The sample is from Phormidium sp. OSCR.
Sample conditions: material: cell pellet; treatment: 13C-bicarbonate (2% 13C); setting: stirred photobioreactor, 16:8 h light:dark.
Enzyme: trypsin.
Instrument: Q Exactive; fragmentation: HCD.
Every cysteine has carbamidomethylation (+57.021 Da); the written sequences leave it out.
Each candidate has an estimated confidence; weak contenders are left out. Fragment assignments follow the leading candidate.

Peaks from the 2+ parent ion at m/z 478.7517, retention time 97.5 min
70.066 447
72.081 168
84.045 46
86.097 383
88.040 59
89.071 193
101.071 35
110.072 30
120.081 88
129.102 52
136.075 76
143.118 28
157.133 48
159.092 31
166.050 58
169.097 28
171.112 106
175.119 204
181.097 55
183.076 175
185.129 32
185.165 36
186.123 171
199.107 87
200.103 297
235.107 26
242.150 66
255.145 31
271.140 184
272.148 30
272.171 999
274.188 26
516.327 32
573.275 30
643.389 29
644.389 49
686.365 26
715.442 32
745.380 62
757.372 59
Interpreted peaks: 175.119 y1, 573.275 y4, 686.365 y5, 200.103 b2, 271.140 b3, 183.076 b2-NH3, 101.071 a1, 70.066 imm. P, 84.045 imm. Q-NH3, 86.097 imm. L/I, 88.040 imm. D, 159.092 imm. W
Proposed sequence: QAAIPDWR
Chance of being right: 85%
Mods: none
Calculated mass: 955.4876 Da
Mass error: +1.3 ppm
Bonds covered: 4 of 7
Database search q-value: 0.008
Residues whose order the peaks leave open: Q1-A2, P5-W7